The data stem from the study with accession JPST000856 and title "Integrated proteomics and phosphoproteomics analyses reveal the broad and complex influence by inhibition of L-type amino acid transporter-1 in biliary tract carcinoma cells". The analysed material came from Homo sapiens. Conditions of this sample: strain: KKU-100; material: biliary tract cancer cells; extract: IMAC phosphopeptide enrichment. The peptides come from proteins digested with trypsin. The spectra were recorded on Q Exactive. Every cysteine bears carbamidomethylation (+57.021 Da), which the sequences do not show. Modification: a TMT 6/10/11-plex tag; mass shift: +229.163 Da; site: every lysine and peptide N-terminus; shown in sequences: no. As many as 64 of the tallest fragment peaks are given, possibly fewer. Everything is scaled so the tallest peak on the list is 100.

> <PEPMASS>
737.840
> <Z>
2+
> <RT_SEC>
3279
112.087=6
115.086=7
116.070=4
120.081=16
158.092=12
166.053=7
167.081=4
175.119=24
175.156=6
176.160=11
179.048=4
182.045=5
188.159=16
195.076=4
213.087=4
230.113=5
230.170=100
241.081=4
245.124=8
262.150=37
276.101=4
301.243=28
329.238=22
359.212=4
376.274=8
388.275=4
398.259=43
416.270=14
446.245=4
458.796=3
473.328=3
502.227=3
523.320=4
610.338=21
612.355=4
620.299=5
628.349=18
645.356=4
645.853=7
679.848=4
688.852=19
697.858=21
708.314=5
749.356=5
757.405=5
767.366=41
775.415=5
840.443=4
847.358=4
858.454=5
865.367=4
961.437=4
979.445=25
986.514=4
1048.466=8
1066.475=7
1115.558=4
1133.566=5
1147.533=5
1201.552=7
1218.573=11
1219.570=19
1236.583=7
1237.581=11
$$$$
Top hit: VS(+79.97)PDFTQESR - very strong
Modified residues: phosphorylation on S2
Elemental formula: C57[13C]4H97N15[15N]O24P
Calculated monoisotopic mass: 1473.6704 Da
Share of listed intensity explained: 65%
Residues whose order the peaks leave open: P3-D4, T6-E8
Assigned peaks: 112.087: imm(R-NH3), 120.081: imm(F), 158.092: y1-NH3, 175.119: y1, 213.087: int. PD, 230.113: int. TQ, 230.170: cleaved tag, 245.124: y2-NH3, 262.150: y2, 301.243: a1, 329.238: b1, 398.259: b2-H3PO4, 502.227: y4-NH3, 610.338: b4-H3PO4, 620.299: y5, 688.852: prec-H3PO4++, 708.314: b4, 749.356: y6-H2O, 757.405: b5-H3PO4, 767.366: y6, 858.454: b6-H3PO4, 865.367: y7-NH3, 961.437: y8-H2O, 979.445: y8, 986.514: b7-H3PO4, 1048.466: y9-H3PO4, 1066.475: b7-H2O, 1115.558: b8-H3PO4